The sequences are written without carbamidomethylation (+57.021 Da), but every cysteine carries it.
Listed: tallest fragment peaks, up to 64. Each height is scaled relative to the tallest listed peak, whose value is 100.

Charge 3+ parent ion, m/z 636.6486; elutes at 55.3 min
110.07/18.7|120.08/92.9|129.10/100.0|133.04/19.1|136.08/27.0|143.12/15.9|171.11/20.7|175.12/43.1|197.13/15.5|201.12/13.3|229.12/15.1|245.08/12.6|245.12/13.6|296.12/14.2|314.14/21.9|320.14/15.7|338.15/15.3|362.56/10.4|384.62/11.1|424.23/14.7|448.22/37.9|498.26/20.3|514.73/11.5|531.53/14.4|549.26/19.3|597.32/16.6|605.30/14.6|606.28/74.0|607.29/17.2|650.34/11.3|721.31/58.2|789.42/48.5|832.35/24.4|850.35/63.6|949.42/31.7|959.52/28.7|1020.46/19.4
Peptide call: YKPDTLAVAVEN(deam)GTGTDR
Certainty: 0.98
Mods: deamidation on N12; Calculated mass: 1906.9272 Da; Error: -1.7 ppm; Taxon: Homo sapiens; Precursor neutral mass: 1906.924 Da
Fragment matches:
y1 175.12
y4 448.22
y5 549.26
y6 606.28
y7 721.31
y8 850.35
y9 949.42
y10 1020.46
b5 605.30
b7 789.42
b9 959.52
y8-H2O 832.35
int. AV-CO 143.12
int. AV 171.11
int. VE-CO 201.12
int. VE 229.12
int. PDT-H2O 296.12
int. PDT 314.14
int. PDTLA 498.26
int. PDTLAV 597.32
imm. Y 136.08

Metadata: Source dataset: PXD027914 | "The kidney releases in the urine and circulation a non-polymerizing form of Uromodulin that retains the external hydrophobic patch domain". Sample origin: Homo sapiens. The sample: material: urine; method: Orbitrap Exploris 480, FAIMS 3 compensation voltages, 180 min gradient. Protease for the digest: trypsin. The fragmentation method was HCD.